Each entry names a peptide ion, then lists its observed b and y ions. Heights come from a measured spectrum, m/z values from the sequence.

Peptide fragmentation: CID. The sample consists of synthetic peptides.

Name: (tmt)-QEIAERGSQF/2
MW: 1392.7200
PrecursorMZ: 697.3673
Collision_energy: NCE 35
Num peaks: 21
294.1448 4 y2
358.2288 48 b1
381.1768 2 y3
397.6932 1 y7++
478.7718 52 b6++
487.2714 94 b2
507.2825 10 b7++
550.7985 25 b8++
594.2994 63 y5
600.3555 100 b3
614.8278 93 b9++
671.3926 59 b4
723.3420 13 y6
794.3792 47 y7
800.4351 89 b5
907.4632 84 y8
956.5363 4 b6
1013.5577 1 b7
1036.5059 68 y9
1100.5897 6 b8
1228.6483 2 b9

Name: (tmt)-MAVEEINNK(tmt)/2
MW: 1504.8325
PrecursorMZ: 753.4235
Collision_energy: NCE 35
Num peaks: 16
361.2107 60 b1
376.2757 30 y1
432.2478 87 b2
490.3187 34 y2
531.3162 68 b3
604.3616 73 y3
660.3588 82 b4
717.4457 73 y4
789.4014 100 b5
846.4882 70 y5
902.4855 50 b6
975.5308 88 y6
1016.5284 27 b7
1074.5992 57 y7
1130.5713 22 b8
1145.6364 79 y8

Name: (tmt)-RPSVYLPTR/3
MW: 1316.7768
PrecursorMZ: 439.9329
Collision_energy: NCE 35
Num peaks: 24
175.1190 32 y1
187.1133 4 y3++
193.6393 5 b1++
242.1657 3 b2++
243.6554 1 y4++
276.1666 8 y2
285.6817 9 b3++
335.2159 8 b4++
373.2194 68 y3
386.2713 10 b1
416.7476 31 b5++
466.7636 3 y8++
473.2896 100 b6++
486.3035 27 y4
521.8160 26 b7++
570.3561 1 b3
572.3398 72 b8++
649.3668 35 y5
669.4245 3 b4
748.4352 6 y6
832.4879 8 b5
835.4672 2 y7
932.5200 6 y8
945.5719 10 b6

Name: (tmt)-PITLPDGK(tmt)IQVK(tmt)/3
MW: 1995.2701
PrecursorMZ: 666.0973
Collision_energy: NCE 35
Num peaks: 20
376.2757 6 y1
440.3070 5 b2
475.3441 3 y2
541.3547 5 b3
565.8867 100 y6++
603.4027 4 y3
623.4002 2 y7++
640.9026 3 b8++
654.4388 9 b4
671.9266 7 y8++
697.4446 6 b9++
716.4868 3 y4
728.4686 6 y9++
761.4739 6 b10++
778.9924 6 y10++
811.0081 4 b11++
835.5345 3 y11++
866.5185 28 b6
1130.7661 2 y6
1342.8458 2 y8

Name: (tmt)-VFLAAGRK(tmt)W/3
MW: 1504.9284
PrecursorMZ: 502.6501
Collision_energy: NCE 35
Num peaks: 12
329.2386 18 b1
388.2425 3 y4++
423.7610 3 y5++
459.2796 9 y6++
472.7976 29 b7++
476.3070 21 b2
515.8216 6 y7++
562.3550 38 y2
589.3911 100 b3
660.4282 41 b4
731.4653 12 b5
788.4868 6 b6

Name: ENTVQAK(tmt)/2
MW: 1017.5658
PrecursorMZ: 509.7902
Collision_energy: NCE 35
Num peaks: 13
244.0928 2 b2
337.7236 3 y4++
345.1405 5 b3
376.2757 43 y1
388.2474 3 y5++
444.2089 21 b4
445.2689 6 y6++
447.3128 61 y2
572.2675 9 b5
575.3714 100 y3
643.3046 8 b6
674.4398 8 y4
775.4875 5 y5

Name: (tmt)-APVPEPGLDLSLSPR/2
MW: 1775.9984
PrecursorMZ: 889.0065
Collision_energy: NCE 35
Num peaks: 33
272.1717 2 y2
301.2073 43 b1
359.2037 5 y3
394.2191 2 y7++
398.2601 9 b2
472.2878 6 y4
497.3285 55 b3
527.7982 23 y10++
559.3198 7 y5
592.3195 1 y11++
594.3813 2 b4
640.8459 26 y12++
672.4039 81 y6
690.3801 4 y13++
723.4238 61 b5
738.9065 11 y14++
787.4308 12 y7
820.4766 3 b6
877.4981 20 b7
900.5149 3 y8
957.5364 5 y9
990.5822 5 b8
1054.5891 71 y10
1105.6091 55 b9
1183.6317 1 y11
1218.6931 8 b10
1280.6844 73 y12
1305.7252 9 b11
1379.7529 6 y13
1418.8092 5 b12
1476.8057 100 y14
1505.8413 6 b13
1602.8940 5 b14

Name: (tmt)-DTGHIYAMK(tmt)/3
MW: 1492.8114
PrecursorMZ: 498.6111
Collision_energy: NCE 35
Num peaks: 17
320.6662 100 b4++
345.1971 6 b1
371.2120 2 y4++
376.2757 27 y1
377.2083 94 b5++
427.7540 5 y5++
446.2448 2 b2
458.7399 56 b6++
503.2663 9 b3
507.3162 40 y2
559.7787 5 b8++
575.3181 5 y8++
578.3533 57 y3
640.3252 50 b4
741.4167 61 y4
753.4092 5 b5
854.5007 4 y5

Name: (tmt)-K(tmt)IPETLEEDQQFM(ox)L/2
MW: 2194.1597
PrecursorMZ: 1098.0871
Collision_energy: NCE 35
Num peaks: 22
426.2057 3 y3
587.4281 25 b1
635.3946 7 b7++
682.3229 2 y5
699.9159 8 b8++
700.5121 36 b2
757.4293 44 b9++
821.4586 21 b10++
885.4879 100 b11++
926.3924 13 y7
959.0221 92 b12++
1027.6552 7 b5
1032.5398 61 b13++
1140.7393 11 b6
1269.5668 15 y10
1398.6094 11 y11
1495.6621 13 y12
1513.8514 26 b9
1608.7462 3 y13
1641.9100 11 b10
1769.9685 10 b11
1917.0370 3 b12

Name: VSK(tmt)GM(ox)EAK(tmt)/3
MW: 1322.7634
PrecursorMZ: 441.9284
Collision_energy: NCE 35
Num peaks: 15
187.1077 6 b2
272.6864 3 b3++
288.6814 3 y3++
301.1972 3 b4++
362.1991 25 y4++
374.7149 39 b5++
376.2757 92 y1
390.7098 19 y5++
447.3128 81 y2
474.7547 17 b7++
544.3656 22 b3
569.3387 47 y6++
576.3555 100 y3
601.3871 11 b4
612.8547 8 y7++

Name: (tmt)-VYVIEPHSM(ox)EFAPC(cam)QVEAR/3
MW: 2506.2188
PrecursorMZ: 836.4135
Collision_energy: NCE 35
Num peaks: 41
246.1561 4 y2
301.6665 10 y5++
329.2386 16 b1
375.1987 4 y3
430.2082 4 y7++
474.2671 6 y4
492.3019 28 b2
534.3080 16 b7++
577.8240 16 b8++
591.3704 54 b3
602.3256 5 y5
603.7822 6 y10++
651.3417 9 b9++
677.2999 1 y11++
704.4544 63 b4
715.8630 29 b10++
720.8159 3 y12++
762.3563 20 y6
789.3454 47 y13++
824.9158 59 b12++
859.4091 100 y7
873.4421 1 b13++
902.3931 4 y15++
930.4462 47 y8
953.4575 3 b14++
958.9351 3 y16++
1008.4693 1 y17++
1017.4868 8 b15++
1067.0210 4 b16++
1067.6086 11 b7
1077.5146 32 y9
1090.0010 6 y18++
1131.5422 23 b17++
1154.6407 1 b8
1167.0608 8 b18++
1206.5571 11 y10
1301.6761 1 b9
1353.5925 8 y11
1430.7188 1 b10
1440.6246 24 y12
1577.6835 1 y13